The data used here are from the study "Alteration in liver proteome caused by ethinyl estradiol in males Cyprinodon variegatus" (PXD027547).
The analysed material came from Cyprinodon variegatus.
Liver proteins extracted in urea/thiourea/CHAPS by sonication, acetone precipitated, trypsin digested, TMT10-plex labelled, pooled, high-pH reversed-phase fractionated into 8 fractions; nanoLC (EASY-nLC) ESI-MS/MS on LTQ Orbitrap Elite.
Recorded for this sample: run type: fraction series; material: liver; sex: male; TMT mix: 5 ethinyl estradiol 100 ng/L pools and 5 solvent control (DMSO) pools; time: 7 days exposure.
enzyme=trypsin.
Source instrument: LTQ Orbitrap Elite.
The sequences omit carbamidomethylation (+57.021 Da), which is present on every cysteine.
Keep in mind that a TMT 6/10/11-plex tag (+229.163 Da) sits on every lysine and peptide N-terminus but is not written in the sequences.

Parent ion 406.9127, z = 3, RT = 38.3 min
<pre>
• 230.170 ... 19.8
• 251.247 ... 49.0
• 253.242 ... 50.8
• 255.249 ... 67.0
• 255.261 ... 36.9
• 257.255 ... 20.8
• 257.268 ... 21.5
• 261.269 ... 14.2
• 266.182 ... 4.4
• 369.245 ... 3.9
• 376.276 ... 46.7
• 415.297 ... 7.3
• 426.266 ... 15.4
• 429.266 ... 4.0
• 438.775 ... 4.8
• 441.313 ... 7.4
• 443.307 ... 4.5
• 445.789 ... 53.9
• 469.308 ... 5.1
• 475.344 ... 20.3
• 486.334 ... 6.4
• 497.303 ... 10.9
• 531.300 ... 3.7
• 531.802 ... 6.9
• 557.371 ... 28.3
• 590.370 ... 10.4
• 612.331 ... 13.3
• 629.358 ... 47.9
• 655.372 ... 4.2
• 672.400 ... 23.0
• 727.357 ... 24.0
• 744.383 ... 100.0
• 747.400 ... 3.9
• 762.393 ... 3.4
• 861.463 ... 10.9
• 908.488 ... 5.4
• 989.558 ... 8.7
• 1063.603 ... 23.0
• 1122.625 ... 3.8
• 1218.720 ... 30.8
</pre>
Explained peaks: 376.276 (y1 +K), 475.344 (y2 +V), 590.370 (y3 +D), 629.358 (b4), 744.383 (b5 +D), 426.266 (b2-NH3), 497.303 (b3-NH3), 612.331 (b4-NH3), 727.357 (b5-NH3), 415.297 (a2), 486.334 (a3), 1218.720 (p), 230.170 (intact tag)
Candidates, best first:
* RGADDVK - 98%
PTMs: only the fixed ones | Intensity explained: 43% | Backbone bonds with an ion: 3 of 6 | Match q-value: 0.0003 | Taxon: Cyprinodon variegatus